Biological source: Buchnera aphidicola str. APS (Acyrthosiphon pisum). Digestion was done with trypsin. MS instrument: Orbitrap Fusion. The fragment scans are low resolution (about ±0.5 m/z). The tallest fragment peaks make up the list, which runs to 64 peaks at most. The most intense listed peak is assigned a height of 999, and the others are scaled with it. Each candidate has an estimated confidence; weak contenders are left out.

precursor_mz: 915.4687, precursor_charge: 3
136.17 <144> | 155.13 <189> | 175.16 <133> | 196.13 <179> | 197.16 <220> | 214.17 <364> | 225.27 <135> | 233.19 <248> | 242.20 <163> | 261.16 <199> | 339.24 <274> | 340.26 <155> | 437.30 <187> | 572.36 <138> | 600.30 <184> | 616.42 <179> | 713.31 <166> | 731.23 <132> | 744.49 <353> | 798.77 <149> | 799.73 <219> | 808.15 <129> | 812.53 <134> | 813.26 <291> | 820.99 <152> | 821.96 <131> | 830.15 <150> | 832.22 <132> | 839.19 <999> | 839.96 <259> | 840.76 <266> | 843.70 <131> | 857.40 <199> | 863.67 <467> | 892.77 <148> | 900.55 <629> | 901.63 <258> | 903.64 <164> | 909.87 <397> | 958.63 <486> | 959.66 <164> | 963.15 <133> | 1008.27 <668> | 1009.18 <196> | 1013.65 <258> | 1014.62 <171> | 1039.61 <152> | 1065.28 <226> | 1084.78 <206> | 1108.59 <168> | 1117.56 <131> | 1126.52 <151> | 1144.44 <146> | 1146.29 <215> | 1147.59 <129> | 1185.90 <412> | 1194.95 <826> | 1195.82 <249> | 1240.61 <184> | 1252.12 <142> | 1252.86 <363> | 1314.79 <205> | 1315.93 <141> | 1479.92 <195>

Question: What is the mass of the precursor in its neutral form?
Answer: Applying (m/z − 1.00728) × 3 yields 2743.384 Da.

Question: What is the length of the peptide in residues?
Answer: 24 amino acid residues.

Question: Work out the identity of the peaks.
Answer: 175.16 (y1 +R); 616.42 (y5); 744.49 (y6 +Q); 900.55 (y8 +GV); 1013.65 (y9 +L); 1084.78 (y10 +A); 1314.79 (y12 +ET); 808.15 (y14++ +HY); 958.63 (y17++ +GDE); 1008.27 (y18++ +V); 1146.29 (y20++ +YI); 1194.95 (y21++ +P); 1252.12 (y22++ +D); 242.20 (b2 +QL); 1065.28 (b19++); 1108.59 (b20++ +S); 863.67 (y15-H2O++); 225.27 (b2-NH3); 339.24 (b3-H2O); 437.30 (b4-NH3); 600.30 (b5-NH3); 713.31 (b6-NH3); 812.53 (b7-NH3); 857.40 (b15-H2O++); 214.17 (a2); 1185.90 (y11 or y21-H2O++); 909.87 (precursor-H2O+++); 136.17 (Imm-Y); 901.63 (y8 13C); 1014.62 (y9 13C); 1315.93 (y12 13C)

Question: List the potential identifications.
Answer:
* QLDPYIVGDEHYETALGVQSILQR (99%)

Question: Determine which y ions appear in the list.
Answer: y1, y5, y6, y8, y9, y10, y12, y14, y17, y18, y20, y21 and y22.

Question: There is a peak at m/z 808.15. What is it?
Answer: It is y14++ at m/z 808.15: the last 14 residues (HYETALGVQSILQR), charge 2+.